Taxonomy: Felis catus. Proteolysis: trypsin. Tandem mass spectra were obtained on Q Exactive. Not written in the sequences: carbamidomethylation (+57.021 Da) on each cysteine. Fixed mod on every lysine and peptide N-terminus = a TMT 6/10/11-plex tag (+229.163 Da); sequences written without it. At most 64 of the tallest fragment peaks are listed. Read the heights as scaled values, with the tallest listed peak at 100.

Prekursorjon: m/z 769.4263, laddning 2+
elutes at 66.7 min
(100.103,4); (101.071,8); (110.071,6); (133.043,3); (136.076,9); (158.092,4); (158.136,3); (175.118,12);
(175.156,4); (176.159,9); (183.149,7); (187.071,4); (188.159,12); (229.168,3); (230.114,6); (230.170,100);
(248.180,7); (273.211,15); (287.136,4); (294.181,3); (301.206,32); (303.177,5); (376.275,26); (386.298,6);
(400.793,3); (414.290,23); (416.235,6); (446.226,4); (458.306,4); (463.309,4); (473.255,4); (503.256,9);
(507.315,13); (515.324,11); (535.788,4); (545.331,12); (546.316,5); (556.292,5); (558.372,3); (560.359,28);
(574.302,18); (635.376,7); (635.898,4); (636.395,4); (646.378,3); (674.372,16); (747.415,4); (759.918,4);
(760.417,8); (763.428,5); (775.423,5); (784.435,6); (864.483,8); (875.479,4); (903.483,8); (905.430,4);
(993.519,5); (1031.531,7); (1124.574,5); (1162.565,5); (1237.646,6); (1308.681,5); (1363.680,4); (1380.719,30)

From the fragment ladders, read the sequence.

The 2+ precursor at m/z 769.4263 corresponds to a neutral mass of 1536.838 Da.

Here is the y series, read from the C-terminus and starting from water plus a proton (19.018):
y1 376.275: +357.257 = K(+229.16)
y2 507.315: +131.040 = M
y3 635.376: +128.061 = Q
y4 763.428: +128.052 = Q
y5 864.483: +101.055 = T
y6 993.519: +129.036 = E
y7 1124.574: +131.055 = M
y8 1237.646: +113.072 = L/I
Last y -> MH+ (whole peptide): 300.20 = A with the terminal +229.16

The b-ion series, read from the N-terminus, with a start of 1.007 (one proton):
b1 301.206: +300.199 = A with the terminal +229.16
b2 414.290: +113.084 = L/I
b3 545.331: +131.041 = M
b4 674.372: +129.041 = E
b5 775.423: +101.051 = T
b6 903.483: +128.060 = Q
b7 1031.531: +128.048 = Q
b8 1162.565: +131.034 = M
The last b ion falls 357.27 short of MH+ minus water, which corresponds to K(+229.16)

Matched peptide: ALMETQQMK. Calculated mass: 1536.841 Da. Caveat: nothing in these steps tells L from I.

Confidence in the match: 99%
Labelled peaks:
y1	376.275
y2	507.315
y3	635.376
y4	763.428
y5	864.483
y6	993.519
y7	1124.574
y8	1237.646
b1	301.206
b2	414.290
b3	545.331
b4	674.372
b5	775.423
b6	903.483
b7	1031.531
b8	1162.565
a1	273.211
a2	386.298
a4	646.378
a6	875.479
parent-H2O^2	760.417
Q immonium	101.071
whole tag	230.170